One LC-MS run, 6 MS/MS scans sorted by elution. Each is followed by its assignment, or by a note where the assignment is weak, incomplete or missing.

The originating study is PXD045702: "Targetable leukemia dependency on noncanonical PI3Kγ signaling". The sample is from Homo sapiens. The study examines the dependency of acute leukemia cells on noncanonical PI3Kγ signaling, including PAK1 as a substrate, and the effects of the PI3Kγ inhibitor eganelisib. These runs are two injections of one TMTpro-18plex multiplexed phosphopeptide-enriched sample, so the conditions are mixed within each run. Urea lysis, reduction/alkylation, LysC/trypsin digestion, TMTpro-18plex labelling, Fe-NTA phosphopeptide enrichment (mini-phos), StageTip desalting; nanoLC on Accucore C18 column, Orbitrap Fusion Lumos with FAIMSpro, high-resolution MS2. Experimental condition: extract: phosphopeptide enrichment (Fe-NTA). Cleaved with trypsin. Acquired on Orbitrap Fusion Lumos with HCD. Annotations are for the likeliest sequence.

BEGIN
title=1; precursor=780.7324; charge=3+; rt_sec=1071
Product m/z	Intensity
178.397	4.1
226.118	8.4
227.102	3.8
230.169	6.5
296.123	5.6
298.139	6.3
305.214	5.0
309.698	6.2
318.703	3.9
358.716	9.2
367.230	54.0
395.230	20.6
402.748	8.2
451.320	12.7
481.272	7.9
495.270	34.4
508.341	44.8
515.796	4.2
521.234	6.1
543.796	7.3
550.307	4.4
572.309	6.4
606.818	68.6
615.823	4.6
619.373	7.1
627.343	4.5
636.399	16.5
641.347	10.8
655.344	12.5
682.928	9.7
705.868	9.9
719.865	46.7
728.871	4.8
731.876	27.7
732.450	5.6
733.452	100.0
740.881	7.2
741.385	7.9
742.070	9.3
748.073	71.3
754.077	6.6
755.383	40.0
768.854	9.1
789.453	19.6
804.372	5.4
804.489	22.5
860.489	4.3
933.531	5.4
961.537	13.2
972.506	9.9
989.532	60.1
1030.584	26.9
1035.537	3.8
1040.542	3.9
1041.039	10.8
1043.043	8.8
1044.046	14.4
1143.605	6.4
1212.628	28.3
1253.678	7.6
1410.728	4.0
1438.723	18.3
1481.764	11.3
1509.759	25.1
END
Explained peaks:
m/z 451.320: y1 +K[TMTpro]
m/z 508.341: y2 +G
m/z 636.399: y3 +Q
m/z 318.703: y3(2+)
m/z 733.452: y4 +P
m/z 367.230: y4(2+)
m/z 804.489: y5 +A
m/z 402.748: y5(2+)
m/z 933.531: y6 +E
m/z 1030.584: y7 +P
m/z 515.796: y7(2+)
m/z 789.453: b4
m/z 395.230: b4(2+)
m/z 860.489: b5 +A
m/z 989.532: b6 +E
m/z 495.270: b6(2+)
m/z 543.796: b7(2+) +P
m/z 1143.605: b8 +G
m/z 572.309: b8(2+)
m/z 768.854: b11(2+) +S[Phospho]PE
m/z 804.372: b12(2+) +A
m/z 619.373: y3-NH3
m/z 358.716: y4-NH3(2+)
m/z 550.307: y8-H3PO4(2+)
m/z 1253.678: y10-H3PO4
m/z 627.343: y10-H3PO4(2+)
m/z 972.506: b6-NH3
m/z 1212.628: b9-H3PO4
m/z 606.818: b9-H3PO4(2+)
m/z 655.344: b10-H3PO4(2+)
m/z 1438.723: b11-H3PO4
m/z 719.865: b11-H3PO4(2+)
m/z 1509.759: b12-H3PO4
m/z 755.383: b12-H3PO4(2+)
m/z 961.537: a6
m/z 748.073: p-H3PO4(3+)
m/z 226.118: int PQ
m/z 227.102: int EP
m/z 298.139: int AEP
m/z 305.214: cleaved tag
Proposed peptide: [TMTpro]-RVNDAEPGS[Phospho]PEAPQGK[TMTpro] - 0.99

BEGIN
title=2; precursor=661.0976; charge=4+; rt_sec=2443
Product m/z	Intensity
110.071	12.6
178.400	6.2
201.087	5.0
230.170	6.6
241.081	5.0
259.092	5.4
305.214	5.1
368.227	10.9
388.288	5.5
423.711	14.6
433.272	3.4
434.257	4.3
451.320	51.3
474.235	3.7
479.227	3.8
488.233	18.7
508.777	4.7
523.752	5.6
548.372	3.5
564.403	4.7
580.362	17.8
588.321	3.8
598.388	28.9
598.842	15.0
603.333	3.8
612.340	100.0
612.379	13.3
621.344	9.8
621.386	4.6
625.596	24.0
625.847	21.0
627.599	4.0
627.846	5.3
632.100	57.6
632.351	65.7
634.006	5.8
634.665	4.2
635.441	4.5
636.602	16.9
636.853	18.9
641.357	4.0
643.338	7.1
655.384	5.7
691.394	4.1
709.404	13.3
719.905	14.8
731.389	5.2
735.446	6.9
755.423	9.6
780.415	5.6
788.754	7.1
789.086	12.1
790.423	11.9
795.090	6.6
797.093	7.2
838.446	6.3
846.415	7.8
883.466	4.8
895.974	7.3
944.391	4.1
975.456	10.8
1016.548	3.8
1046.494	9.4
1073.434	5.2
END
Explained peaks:
m/z 451.320: y1 +K[TMTpro]
m/z 598.388: y2 +F
m/z 735.446: y3 +H
m/z 368.227: y3(2+)
m/z 598.842: b5(2+)
m/z 655.384: b6(2+) +L
m/z 719.905: b7(2+) +E
m/z 755.423: b8(2+) +A
m/z 636.602: p-H3PO4(4+)
m/z 110.071: imm(H)
m/z 305.214: cleaved tag
m/z 636.853: p-H3PO4(4+)+i
Proposed peptide: [TMTpro]-NK[TMTpro]TEDLEATS[Phospho]EHFK[TMTpro] - 0.70; alternatively [TMTpro]-NK[TMTpro]TEDLEAT[Phospho]SEHFK[TMTpro] - 0.30
Positional isomers that this scan does not fully resolve.

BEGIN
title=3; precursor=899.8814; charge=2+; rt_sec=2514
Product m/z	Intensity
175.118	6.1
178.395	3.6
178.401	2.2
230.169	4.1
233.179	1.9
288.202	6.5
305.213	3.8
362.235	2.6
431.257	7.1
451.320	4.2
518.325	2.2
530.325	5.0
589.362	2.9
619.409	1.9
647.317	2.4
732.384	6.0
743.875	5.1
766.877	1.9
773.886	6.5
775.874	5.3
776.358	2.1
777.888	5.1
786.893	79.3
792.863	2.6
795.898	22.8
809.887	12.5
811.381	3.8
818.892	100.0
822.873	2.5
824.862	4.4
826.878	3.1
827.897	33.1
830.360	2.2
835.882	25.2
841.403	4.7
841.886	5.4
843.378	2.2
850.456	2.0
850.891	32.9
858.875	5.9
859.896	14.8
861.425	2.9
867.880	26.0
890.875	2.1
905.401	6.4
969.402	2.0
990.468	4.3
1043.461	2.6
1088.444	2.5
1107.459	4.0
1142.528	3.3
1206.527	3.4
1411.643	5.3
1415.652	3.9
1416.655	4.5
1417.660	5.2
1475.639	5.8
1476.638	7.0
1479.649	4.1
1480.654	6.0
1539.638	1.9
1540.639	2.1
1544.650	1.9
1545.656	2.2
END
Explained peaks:
m/z 175.118: y1 +R
m/z 288.202: y2 +L
m/z 969.402: y7
m/z 362.235: b1 +[TMTpro]-G
m/z 830.360: b5
m/z 1088.444: b7 +EE
m/z 647.317: y5-CH4SO
m/z 776.358: y6-CH4SO
m/z 905.401: y7-CH4SO
m/z 1107.459: y9-CH4SO
m/z 1206.527: y10-CH4SO
m/z 431.257: b2-H3PO4
m/z 530.325: b3-H3PO4
m/z 732.384: b5-H3PO4
m/z 861.425: b6-H3PO4
m/z 990.468: b7-H3PO4
m/z 850.891: p-H3PO4(2+)
m/z 867.880: p-CH4SO(2+)
m/z 890.875: p-H2O(2+)
m/z 305.213: cleaved tag
Proposed peptide: [TMTpro]-GS[Phospho]VSDEEM[Oxidation]M[Oxidation]ELR - 0.85; alternatively other - 0.15

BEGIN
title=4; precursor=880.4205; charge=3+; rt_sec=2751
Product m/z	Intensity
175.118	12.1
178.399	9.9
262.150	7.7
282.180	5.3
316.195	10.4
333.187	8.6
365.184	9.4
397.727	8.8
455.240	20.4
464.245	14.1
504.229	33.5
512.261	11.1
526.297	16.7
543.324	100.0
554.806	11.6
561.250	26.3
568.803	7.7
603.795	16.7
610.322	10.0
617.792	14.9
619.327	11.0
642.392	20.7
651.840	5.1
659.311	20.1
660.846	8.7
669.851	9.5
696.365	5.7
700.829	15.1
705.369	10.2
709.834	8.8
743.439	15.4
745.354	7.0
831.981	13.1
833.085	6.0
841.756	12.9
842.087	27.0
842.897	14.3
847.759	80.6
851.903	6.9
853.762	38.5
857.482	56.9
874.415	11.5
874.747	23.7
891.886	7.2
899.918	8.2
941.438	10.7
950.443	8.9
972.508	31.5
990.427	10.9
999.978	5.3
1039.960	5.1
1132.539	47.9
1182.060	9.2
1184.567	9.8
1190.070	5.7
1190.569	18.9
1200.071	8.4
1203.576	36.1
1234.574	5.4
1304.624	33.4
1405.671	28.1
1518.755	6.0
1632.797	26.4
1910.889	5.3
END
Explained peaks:
m/z 175.118: y1 +R
m/z 262.150: y2 +S
m/z 333.187: y3 +A
m/z 543.324: y5 +PL
m/z 642.392: y6 +V
m/z 743.439: y7 +T
m/z 857.482: y8 +N
m/z 972.508: y9 +D
m/z 1132.539: y10 +C[Carbamidomethyl]
m/z 1203.576: y11 +A
m/z 1304.624: y12 +T
m/z 1405.671: y13 +T
m/z 1518.755: y14 +L
m/z 1632.797: y15 +N
m/z 874.415: y16(2+) +D
m/z 1910.889: y17 +Y
m/z 365.184: b3(2+) +[TMTpro]-T[Phospho]RS
m/z 504.229: b5(2+) +YD
m/z 561.250: b6(2+) +N
m/z 1234.574: b7 +L
m/z 617.792: b7(2+)
m/z 891.886: b12(2+)
m/z 526.297: y5-NH3
m/z 316.195: b3-H3PO4(2+)
m/z 397.727: b4-H3PO4(2+)
m/z 990.427: b5-NH3
m/z 455.240: b5-H3PO4(2+)
m/z 512.261: b6-H3PO4(2+)
m/z 568.803: b7-H3PO4(2+)
m/z 619.327: b8-H3PO4(2+)
m/z 659.311: b8-H2O(2+)
m/z 669.851: b9-H3PO4(2+)
m/z 709.834: b9-H2O(2+)
m/z 705.369: b10-H3PO4(2+)
m/z 745.354: b10-H2O(2+)
m/z 842.897: b12-H3PO4(2+)
m/z 899.918: b13-H3PO4(2+)
m/z 950.443: b14-H3PO4(2+)
m/z 999.978: b15-H3PO4(2+)
m/z 1039.960: b15-H2O(2+)
m/z 847.759: p-H3PO4(3+)
m/z 874.747: p-NH3(3+)
m/z 282.180: int PLA
Proposed peptide: [TMTpro]-T[Phospho]RSYDNLTTAC[Carbamidomethyl]DNTVPLASR - 0.75; alternatively [TMTpro]-TRS[Phospho]YDNLTTAC[Carbamidomethyl]DNTVPLASR - 0.25
Positional isomers that this scan does not fully resolve.

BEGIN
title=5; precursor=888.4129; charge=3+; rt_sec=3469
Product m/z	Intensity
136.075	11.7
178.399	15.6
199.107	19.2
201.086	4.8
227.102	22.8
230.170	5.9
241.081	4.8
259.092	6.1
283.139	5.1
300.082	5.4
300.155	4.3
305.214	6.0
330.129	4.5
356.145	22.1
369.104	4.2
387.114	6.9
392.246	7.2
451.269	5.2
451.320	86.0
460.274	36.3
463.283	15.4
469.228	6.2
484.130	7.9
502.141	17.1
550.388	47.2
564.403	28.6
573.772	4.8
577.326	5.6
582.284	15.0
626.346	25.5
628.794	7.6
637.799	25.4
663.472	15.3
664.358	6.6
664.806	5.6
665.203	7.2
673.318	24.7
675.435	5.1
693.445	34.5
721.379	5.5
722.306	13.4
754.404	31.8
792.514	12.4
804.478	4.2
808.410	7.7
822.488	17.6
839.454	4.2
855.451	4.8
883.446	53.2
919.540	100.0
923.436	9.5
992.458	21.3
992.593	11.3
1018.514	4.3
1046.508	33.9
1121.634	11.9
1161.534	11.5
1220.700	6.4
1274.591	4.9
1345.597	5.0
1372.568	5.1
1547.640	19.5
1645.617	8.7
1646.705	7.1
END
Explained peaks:
m/z 451.320: y1 +K[TMTpro]
m/z 564.403: y2 +L
m/z 693.445: y3 +E
m/z 822.488: y4 +E
m/z 919.540: y5 +P
m/z 460.274: y5(2+)
m/z 392.246: b1 +[TMTpro]-S
m/z 463.283: b2 +A
m/z 626.346: b3 +Y
m/z 754.404: b4 +Q
m/z 883.446: b5 +E
m/z 1046.508: b6 +Y
m/z 1161.534: b7 +D
m/z 1645.617: b11
m/z 675.435: y3-H2O
m/z 804.478: y4-H2O
m/z 451.269: y5-H2O(2+)
m/z 1547.640: b11-H3PO4
m/z 1646.705: b12-H3PO4
m/z 855.451: a5
m/z 1018.514: a6
m/z 199.107: int PE-CO
m/z 227.102: int PE
m/z 241.081: int EE-H2O
m/z 259.092: int EE
m/z 356.145: int PEE
m/z 469.228: int PEEL
m/z 136.075: imm(Y)
m/z 305.214: cleaved tag
Proposed peptide: [TMTpro]-SAYQEYDS[Phospho]DSDVPEELK[TMTpro] - 0.70; alternatively [TMTpro]-SAYQEYDSDS[Phospho]DVPEELK[TMTpro] - 0.25
Positional isomers that this scan does not fully resolve.

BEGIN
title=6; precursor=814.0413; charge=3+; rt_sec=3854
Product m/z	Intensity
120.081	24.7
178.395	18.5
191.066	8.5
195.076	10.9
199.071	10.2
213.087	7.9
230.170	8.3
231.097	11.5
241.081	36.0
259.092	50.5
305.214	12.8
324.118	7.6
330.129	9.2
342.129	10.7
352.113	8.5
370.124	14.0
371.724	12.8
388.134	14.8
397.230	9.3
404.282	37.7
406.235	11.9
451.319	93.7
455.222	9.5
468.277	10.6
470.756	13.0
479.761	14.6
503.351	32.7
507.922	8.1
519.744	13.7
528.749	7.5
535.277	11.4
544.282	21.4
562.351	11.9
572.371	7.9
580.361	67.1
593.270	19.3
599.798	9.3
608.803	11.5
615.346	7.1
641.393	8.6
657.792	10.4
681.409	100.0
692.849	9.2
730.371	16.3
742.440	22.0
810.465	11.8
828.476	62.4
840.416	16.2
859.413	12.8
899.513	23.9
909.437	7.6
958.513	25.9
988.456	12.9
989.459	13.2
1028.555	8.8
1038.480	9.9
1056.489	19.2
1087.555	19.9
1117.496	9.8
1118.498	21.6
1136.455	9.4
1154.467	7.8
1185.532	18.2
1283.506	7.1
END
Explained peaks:
m/z 451.319: y1 +K[TMTpro]
m/z 580.361: y2 +E
m/z 681.409: y3 +T
m/z 828.476: y4 +F
m/z 899.513: y5 +A
m/z 1028.555: y6 +E
m/z 404.282: b1 +[TMTpro]-V
m/z 503.351: b2 +V
m/z 1154.467: b7
m/z 1283.506: b8 +E
m/z 562.351: y2-H2O
m/z 810.465: y4-H2O
m/z 572.371: b3-H3PO4
m/z 840.416: b5-H3PO4
m/z 1056.489: b7-H3PO4
m/z 1136.455: b7-H2O
m/z 1185.532: b8-H3PO4
m/z 213.087: int TE-H2O
m/z 231.097: int TE
m/z 241.081: int EE-H2O
m/z 259.092: int EE
m/z 330.129: int EEA
m/z 370.124: int EEE-H2O
m/z 388.134: int EEE
m/z 120.081: imm(F)
m/z 305.214: cleaved tag
Proposed peptide: [TMTpro]-VVS[Phospho]S[Phospho]TSEEEEAFTEK[TMTpro] - 0.55; alternatively [TMTpro]-VVS[Phospho]ST[Phospho]SEEEEAFTEK[TMTpro] - 0.25; alternatively [TMTpro]-VVSS[Phospho]T[Phospho]SEEEEAFTEK[TMTpro] - 0.10; alternatively [TMTpro]-VVS[Phospho]STS[Phospho]EEEEAFTEK[TMTpro] - 0.05
Positional isomers that this scan does not fully resolve.